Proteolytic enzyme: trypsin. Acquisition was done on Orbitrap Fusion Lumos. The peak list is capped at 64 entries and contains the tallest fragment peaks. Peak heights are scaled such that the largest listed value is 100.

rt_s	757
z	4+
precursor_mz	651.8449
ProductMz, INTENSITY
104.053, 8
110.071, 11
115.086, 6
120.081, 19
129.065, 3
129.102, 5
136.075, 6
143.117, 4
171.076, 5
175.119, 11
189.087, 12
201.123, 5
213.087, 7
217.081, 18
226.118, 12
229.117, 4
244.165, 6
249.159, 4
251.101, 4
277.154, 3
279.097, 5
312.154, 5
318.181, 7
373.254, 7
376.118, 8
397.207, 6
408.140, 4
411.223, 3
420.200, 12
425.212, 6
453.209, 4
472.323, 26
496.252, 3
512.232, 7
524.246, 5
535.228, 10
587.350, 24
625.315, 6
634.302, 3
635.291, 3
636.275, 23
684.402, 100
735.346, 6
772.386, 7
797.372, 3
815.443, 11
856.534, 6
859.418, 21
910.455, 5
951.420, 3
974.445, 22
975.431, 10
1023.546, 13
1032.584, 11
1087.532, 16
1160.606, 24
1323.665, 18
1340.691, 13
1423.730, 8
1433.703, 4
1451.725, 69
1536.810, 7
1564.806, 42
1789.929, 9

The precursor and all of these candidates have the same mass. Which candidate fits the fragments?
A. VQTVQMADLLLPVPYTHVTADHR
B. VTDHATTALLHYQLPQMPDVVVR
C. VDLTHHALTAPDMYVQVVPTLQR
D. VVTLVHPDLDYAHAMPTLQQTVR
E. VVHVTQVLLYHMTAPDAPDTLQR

Answer B: VTDHATTALLHYQLPQMPDVVVR.

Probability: 0.99
Peaks accounted for: {"Imm-M": 104.05, "Imm-H": 110.07, "Imm-Y": 136.08, "y1": 175.12, "int. TD-CO": 189.09, "b2": 201.12, "int. PD": 213.09, "int. TD": 217.08, "int. PQ": 226.12, "int. PDV": 312.15, "y3": 373.25, "int. PDVV": 411.22, "a4": 425.21, "b4": 453.21, "y4": 472.32, "a5": 496.25, "b5": 524.25, "y5": 587.35, "y6": 684.40, "b8": 797.37, "y7": 815.44, "b9": 910.46, "b10": 1023.55, "b11": 1160.61, "b12": 1323.67, "a13": 1423.73, "b13-H2O": 1433.70, "b13": 1451.73, "a14": 1536.81, "b14": 1564.81, "b16": 1789.93}